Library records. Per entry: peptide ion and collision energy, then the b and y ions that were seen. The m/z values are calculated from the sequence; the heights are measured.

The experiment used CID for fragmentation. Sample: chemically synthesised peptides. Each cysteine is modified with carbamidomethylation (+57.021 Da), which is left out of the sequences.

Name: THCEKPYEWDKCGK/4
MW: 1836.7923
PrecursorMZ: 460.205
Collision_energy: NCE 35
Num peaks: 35
147.113 10 y1+
204.134 30 y2+
239.114 270 b2+
246.634 70 y4++
265.127 10 y6+++
304.147 20 y5++
328.645 50 b5++
349.152 10 b8+++
364.165 130 y3+
377.171 20 b6++
394.846 460 y9+++
397.187 270 y6++
399.145 80 b3+
411.178 20 b9+++
437.545 120 y10+++
449.521 270 b10+++
480.559 30 y11+++
492.260 90 y4+
523.224 180 b8++
528.187 430 b4+
533.903 999 y12+++
543.240 130 y8++
545.562 20 b12+++
564.570 50 b13+++
579.589 420 y13+++
591.766 919 y9++
607.287 110 y5+
616.264 40 b9++
656.282 110 b5+
673.777 120 b10++
737.825 30 b11++
793.366 60 y6+
800.350 20 y12++
922.409 30 y7+
1085.472 10 y8+

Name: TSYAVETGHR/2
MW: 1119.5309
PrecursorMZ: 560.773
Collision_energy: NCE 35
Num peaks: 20
175.119 50 y1+
189.087 40 b2+
312.178 70 y2+
349.683 40 y6++
352.150 150 b3+
369.199 210 y3+
385.201 50 y7++
423.187 250 b4+
466.733 999 y8++
470.247 420 y4+
510.249 170 y9++
522.256 140 b5+
599.290 929 y5+
651.298 60 b6+
698.358 729 y6+
752.346 40 b7+
769.395 589 y7+
809.368 10 b8+
932.458 200 y8+
946.427 90 b9+

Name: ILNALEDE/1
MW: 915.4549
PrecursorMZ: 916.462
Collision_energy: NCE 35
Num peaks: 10
341.218 50 b3+
392.130 20 y3+
412.255 340 b4+
505.214 100 y4+
525.340 490 b5+
576.251 100 y5+
654.382 709 b6+
690.294 300 y6+
769.409 999 b7+
803.378 30 y7+

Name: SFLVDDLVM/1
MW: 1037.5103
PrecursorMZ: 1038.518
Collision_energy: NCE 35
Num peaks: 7
447.260 20 b4+
562.287 40 b5+
677.314 40 b6+
691.333 50 y6+
790.398 410 b7+
804.417 20 y7+
889.467 999 b8+

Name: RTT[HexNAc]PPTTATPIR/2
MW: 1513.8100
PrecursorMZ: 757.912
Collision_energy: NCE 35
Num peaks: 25
258.156 40 b2+
288.203 20 y2+
385.256 170 y3+
428.748 50 y8++
477.274 310 y9++
486.303 90 y4+
515.264 10 b8++
557.341 120 y5+
565.788 10 b9++
614.314 10 b10++
629.338 20 y10++
658.388 120 y6+
659.336 30 b4+
670.856 30 b11++
679.862 10 y11++
856.489 70 y8+
857.436 50 b6+
953.541 160 y9+
958.484 60 b7+
1029.521 90 b8+
1130.569 280 b9+
1227.622 10 b10+
1257.668 400 y10+
1340.706 999 b11+
1358.716 889 y11+

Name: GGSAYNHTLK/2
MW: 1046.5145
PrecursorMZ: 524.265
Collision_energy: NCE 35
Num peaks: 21
202.082 57 b3+
260.197 114 y2+
273.119 86 b4+
306.677 29 y5++
344.146 14 b7++
361.245 257 y3+
388.208 143 y6++
423.727 528 y7++
436.183 86 b5+
451.212 14 b9++
467.243 999 y8++
495.754 185 y9++
498.303 314 y4+
550.226 29 b6+
612.346 599 y5+
687.284 200 b7+
775.410 999 y6+
788.332 171 b8+
846.447 185 y7+
901.416 371 b9+
933.479 14 y8+

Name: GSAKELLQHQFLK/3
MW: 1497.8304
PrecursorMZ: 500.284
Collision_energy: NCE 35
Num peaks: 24
147.113 95 y1+
260.197 95 y2+
336.695 428 y5++
344.193 48 b4+
350.205 95 b7++
400.724 143 y6++
407.265 190 y3+
414.235 95 b8++
457.266 190 y7++
473.235 190 b5+
482.764 809 b9++
513.808 285 y8++
535.324 380 y4+
546.793 285 b10++
578.330 428 y9++
586.320 380 b6+
620.328 476 b11++
642.377 619 y10++
672.383 856 y5+
676.870 999 b12++
677.896 714 y11++
699.404 428 b7+
800.441 238 y6+
827.462 143 b8+

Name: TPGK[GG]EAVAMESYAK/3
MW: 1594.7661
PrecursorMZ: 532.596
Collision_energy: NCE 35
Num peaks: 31
199.108 30 b2+
218.150 20 y2+
299.148 20 y5++
314.158 20 b5++
349.677 100 b6++
364.668 270 y6++
381.213 110 y3+
399.211 739 b7++
400.186 440 y7++
434.730 679 b8++
449.721 140 y8++
468.245 300 y4+
485.239 30 y9++
498.267 40 b4+
500.250 340 b9++
564.771 80 b10++
597.288 799 y5+
608.287 50 b11++
627.310 110 b5+
670.829 30 y11++
689.819 80 b12++
698.347 270 b6+
699.340 260 y12++
725.338 100 b13++
728.328 909 y6+
747.867 60 y13++
797.415 370 b7+
799.365 999 y7+
868.452 150 b8+
898.434 80 y8+
999.493 10 b9+

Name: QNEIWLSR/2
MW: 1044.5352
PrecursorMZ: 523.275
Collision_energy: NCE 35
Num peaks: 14
175.119 30 y1+
243.109 50 b2+
262.151 310 y2+
337.703 50 y5++
372.151 60 b3+
375.235 559 y3+
459.246 30 y7++
485.235 70 b4+
561.314 999 y4+
671.315 30 b5+
674.398 170 y5+
784.399 30 b6+
803.441 120 y6+
917.484 20 y7+